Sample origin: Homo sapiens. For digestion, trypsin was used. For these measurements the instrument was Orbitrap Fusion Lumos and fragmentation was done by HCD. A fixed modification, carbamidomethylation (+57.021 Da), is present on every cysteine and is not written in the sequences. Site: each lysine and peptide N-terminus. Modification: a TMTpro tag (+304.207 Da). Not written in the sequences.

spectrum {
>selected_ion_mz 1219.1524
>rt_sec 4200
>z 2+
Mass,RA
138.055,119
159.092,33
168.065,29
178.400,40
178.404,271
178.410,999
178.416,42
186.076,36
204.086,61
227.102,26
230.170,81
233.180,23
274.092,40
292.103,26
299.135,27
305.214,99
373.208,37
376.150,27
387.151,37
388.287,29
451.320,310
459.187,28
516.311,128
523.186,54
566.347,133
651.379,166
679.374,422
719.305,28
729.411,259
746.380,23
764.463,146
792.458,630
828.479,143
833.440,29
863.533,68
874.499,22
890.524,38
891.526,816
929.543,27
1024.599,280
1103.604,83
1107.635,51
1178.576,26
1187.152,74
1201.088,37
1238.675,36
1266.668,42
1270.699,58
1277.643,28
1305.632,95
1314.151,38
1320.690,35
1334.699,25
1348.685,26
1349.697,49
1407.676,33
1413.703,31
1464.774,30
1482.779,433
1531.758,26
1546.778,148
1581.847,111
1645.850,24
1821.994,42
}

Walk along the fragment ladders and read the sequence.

The uncharged mass of the precursor at m/z 1219.1524 (2+) is 2436.290 Da.

y series | from C-terminus | start H2O + H+ (19.018):
y1 451.320: +432.302 = K(+304.21)
y2 566.347: +115.027 = D
y3 729.411: +163.064 = Y
y4 828.479: +99.068 = V
y6 1024.599: +196.120 = a mass that would fit P + V
y8 1334.699: +310.100 = a mass that would fit M(+15.99) + Y
y10 1546.778: +212.079 = a mass that would fit D + P
y11 1645.850: +99.072 = V
Gap between the last y ion and the whole peptide (MH+): 791.45 = an unresolved gap

b series (read from the N-terminus; start 1.007, a proton):
b2 516.311: +515.304 = a mass that would fit N + P, after taking off the terminal +304.21
b3 679.374: +163.063 = Y
b4 792.458: +113.084 = L/I
b5 891.526: +99.068 = V
b7 1103.604: +212.078 = a mass that would fit D + P
b8 1266.668: +163.064 = Y
b9 1413.703: +147.035 = M(+15.99)

Result: <gap 515.304>YLV<gap 212.078>YM[+15.9949]<gap 196.120>VYDK, incomplete where a mass is shown. Read L as L or I.

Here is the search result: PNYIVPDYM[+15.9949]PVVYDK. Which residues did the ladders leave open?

515.304: [+304.2071]-PN, 515.303 by calculation
212.078: PD, 212.080 by calculation
196.120: PV, 196.121 by calculation
Whole peptide: calculated 2436.290 Da, measured 2436.290.

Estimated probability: 99%
Assignments:
mz,ion
305.214,tag ion
376.150,internal-PDY
451.320,y1+
516.311,b2+
523.186,internal-PDYM[+15.9949]
566.347,y2+
651.379,a3+
679.374,b3+
719.305,internal-PDYM[+15.9949]PV
729.411,y3+
764.463,a4+
792.458,b4+
828.479,y4+
863.533,a5+
874.499,b5-NH3+
891.526,b5+
1024.599,y6+
1103.604,b7+
1107.635,y7-CH4SO+
1187.152,precursor-CH4SO++
1238.675,a8+
1266.668,b8+
1270.699,y8-CH4SO+
1334.699,y8+
1349.697,b9-CH4SO+
1413.703,b9+
1482.779,y10-CH4SO+
1546.778,y10+
1581.847,y11-CH4SO+
1645.850,y11+